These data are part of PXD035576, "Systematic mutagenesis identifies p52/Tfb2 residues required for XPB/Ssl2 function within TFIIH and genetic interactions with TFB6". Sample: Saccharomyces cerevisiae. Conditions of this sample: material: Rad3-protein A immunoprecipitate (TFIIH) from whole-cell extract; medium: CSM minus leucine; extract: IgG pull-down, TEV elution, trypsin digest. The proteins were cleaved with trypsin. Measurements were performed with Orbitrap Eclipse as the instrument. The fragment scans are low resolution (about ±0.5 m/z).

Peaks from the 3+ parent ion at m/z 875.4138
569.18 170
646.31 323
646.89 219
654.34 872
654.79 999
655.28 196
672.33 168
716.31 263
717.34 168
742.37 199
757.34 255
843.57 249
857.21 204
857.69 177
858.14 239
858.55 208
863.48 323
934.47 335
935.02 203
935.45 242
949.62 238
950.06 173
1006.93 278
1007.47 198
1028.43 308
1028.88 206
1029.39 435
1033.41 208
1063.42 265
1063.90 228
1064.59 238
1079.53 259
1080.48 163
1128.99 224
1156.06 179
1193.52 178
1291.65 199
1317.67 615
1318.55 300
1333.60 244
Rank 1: AAAAAAAAGMPGQFMPPMFYGVM(+15.99)PPR [0.45]; or AAAAAAAAGMPGQFM(+15.99)PPMFYGVMPPR [0.05]; or AAAAAAAAGMPGQFMPPM(+15.99)FYGVMPPR [0.05]
The fragments leave the site open.
Observed mass: 2623.220 Da
Fragment assignments, taking the likeliest candidate: b8 at 569.18, y11²⁺ at 654.79, y6 at 672.33, b10 at 757.34, y14²⁺ at 857.21, y16²⁺ at 934.47, y18²⁺ at 1028.43, y19²⁺ at 1063.90, b23²⁺ at 1128.99, y10-NH3 at 1193.52, b15 at 1317.67, b15 M+1 at 1318.55